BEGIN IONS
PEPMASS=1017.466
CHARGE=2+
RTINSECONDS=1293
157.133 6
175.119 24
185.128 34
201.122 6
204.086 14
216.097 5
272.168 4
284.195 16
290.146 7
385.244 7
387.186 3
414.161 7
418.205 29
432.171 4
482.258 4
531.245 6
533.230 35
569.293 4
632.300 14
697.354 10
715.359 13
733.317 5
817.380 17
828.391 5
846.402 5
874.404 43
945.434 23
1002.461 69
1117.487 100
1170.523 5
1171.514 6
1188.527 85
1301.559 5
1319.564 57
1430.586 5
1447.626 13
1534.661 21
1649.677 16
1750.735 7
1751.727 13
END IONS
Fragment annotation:
* 175.119 = y1 +R
* 290.146 = y2 +D
* 418.205 = y3 +Q
* 533.230 = y4 +D
* 632.300 = y5 +V
* 817.380 = y7 +GQ
* 874.404 = y8 +G
* 945.434 = y9 +A
* 1002.461 = y10 +G
* 1117.487 = y11 +N(deam)
* 1188.527 = y12 +A
* 1319.564 = y13 +M
* 1447.626 = y14 +Q
* 1534.661 = y15 +S
* 1649.677 = y16 +D
* 1750.735 = y17 +T
* 185.128 = b2 +IA
* 284.195 = b3 +V
* 385.244 = b4 +T
* 715.359 = b7 +DSQ
* 846.402 = b8 +M
* 1170.523 = y12-H2O
* 1301.559 = y13-H2O
* 1430.586 = y14-NH3
* 482.258 = b5-H2O
* 569.293 = b6-H2O
* 697.354 = b7-H2O
* 828.391 = b8-H2O
* 157.133 = a2
* 201.122 = internal VT
* 216.097 = internal SQ
* 387.186 = internal AVTD
* 432.171 = internal TDSQ
* 1751.727 = y17 isotope
Hits:
1. IAVTDSQMAN(deam)GAGGQVDQDR 99%
Mods: deamidation on N10
Elemental formula: C80H132N26O34S
Theoretical neutral mass: 2032.9120 Da
Share of listed intensity explained: 94%
Cleavages seen: 17 of 19
Precursor neutral mass: 2032.917 Da

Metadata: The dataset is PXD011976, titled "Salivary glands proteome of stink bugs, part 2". Sample species: Nezara viridula. Sample conditions: material: salivary glands; sex and stage: mature female; extract: soluble protein extract, trypsin digest. The digest was prepared with trypsin. Instrument of acquisition: Q Exactive Plus.